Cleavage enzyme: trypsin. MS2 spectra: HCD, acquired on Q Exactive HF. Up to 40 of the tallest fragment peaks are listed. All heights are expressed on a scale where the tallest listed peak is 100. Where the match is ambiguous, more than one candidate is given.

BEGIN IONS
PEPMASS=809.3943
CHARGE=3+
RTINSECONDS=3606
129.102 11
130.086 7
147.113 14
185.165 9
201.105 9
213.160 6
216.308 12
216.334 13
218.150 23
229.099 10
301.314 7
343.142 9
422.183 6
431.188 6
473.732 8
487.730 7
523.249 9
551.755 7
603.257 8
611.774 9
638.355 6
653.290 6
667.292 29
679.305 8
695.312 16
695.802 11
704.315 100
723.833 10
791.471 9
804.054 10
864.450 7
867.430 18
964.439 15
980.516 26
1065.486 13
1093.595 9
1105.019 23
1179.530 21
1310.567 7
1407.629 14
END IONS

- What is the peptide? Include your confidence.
  MFDRHSSLAGCQIINYRTDAK [confident]

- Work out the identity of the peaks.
  147.113 = y1, 218.150 = y2, 867.430 = y7, 980.516 = y8, 1093.595 = y9, 431.188 = b7(2+), 487.730 = b8(2+), 523.249 = b9(2+), 551.755 = b10(2+), 603.257 = b11(2+), 667.292 = b12(2+), 723.833 = b13(2+), 1105.019 = b19(2+), 129.102 = y1-H2O, 130.086 = y1-NH3, 422.183 = b7-H2O(2+)
Looks chimeric with: VLPMNTGVEAGETACK/2 at m/z 810.39, with 213.160 = b2, 679.305 = y7, 964.439 = y10, 1065.486 = y11, 1179.530 = y12, 1310.567 = y13, 1407.629 = y14